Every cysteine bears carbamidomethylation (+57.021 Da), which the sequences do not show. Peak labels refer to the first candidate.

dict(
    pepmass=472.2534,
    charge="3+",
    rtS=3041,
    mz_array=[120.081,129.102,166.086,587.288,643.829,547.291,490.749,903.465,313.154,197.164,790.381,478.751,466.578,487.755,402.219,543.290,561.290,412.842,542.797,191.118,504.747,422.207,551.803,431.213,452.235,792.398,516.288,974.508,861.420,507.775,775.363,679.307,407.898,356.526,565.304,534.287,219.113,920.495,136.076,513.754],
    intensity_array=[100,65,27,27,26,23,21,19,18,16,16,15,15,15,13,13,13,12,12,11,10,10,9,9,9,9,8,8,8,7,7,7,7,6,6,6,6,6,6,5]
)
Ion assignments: 120.08 F immonium, 166.09 y1+, 191.12 internal AF-CO, 219.11 internal AF, 313.15 y2+, 452.24 b8++, 466.58 precursor-NH3+++, 504.75 y9-H2O++, 507.78 b9-NH3++, 513.75 y9++, 516.29 b9++, 542.80 b10-H2O++, 543.29 b10-NH3++, 551.80 b10++, 587.29 y10++, 643.83 y11++, 903.47 b8+
Rank 1: KIFRDEGGKAFF
Match confidence: almost certain, 99%
Close rivals: none
Chemical formula: C67H99N17O17; Calculated monoisotopic mass: 1413.7405 Da; Cleavages seen: 7 of 11; Taxon: Homo sapiens; Residues the ladder does not order: R4-G8

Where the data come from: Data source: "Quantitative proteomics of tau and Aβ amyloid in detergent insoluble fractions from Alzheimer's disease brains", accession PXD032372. The sample was taken from Homo sapiens. The sample: material: frontal cortex; clinical group: Alzheimer's disease. The protease here was Lys-N. Instrument = Orbitrap Eclipse; fragmentation = HCD.